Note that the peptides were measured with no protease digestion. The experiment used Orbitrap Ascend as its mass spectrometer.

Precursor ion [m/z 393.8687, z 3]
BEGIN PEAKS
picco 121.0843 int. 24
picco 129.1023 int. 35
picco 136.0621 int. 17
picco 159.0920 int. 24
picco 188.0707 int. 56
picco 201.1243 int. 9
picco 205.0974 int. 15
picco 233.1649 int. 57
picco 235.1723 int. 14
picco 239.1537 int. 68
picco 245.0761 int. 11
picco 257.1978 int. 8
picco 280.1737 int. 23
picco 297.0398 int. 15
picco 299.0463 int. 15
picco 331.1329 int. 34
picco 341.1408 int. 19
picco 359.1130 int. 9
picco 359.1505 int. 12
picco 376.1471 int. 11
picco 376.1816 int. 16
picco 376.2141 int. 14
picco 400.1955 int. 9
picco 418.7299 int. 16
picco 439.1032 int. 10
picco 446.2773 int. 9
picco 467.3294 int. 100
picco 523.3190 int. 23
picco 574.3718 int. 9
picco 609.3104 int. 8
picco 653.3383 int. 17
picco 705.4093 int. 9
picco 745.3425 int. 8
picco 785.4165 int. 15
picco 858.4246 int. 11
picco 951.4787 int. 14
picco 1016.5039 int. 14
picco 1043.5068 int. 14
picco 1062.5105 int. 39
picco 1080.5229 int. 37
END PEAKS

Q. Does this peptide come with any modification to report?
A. No, nothing to report.

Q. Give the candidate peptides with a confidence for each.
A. VEDMMKKLW
Confidence in the match: 0.99

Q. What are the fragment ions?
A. y1 at 205.0974; y3 at 446.2773; y4 at 574.3718; y5 at 705.4093; y6 2+ at 418.7299; y7 at 951.4787; y8 at 1080.5229; y8-H2O at 1062.5105; b6-NH3 2+ at 359.1505; a2 at 201.1243; imm. W at 159.0920

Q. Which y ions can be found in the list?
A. y1, y3, y4, y5, y6, y7 and y8.

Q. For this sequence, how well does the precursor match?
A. The error is +1.3 ppm relative to the theoretical m/z of 393.8682.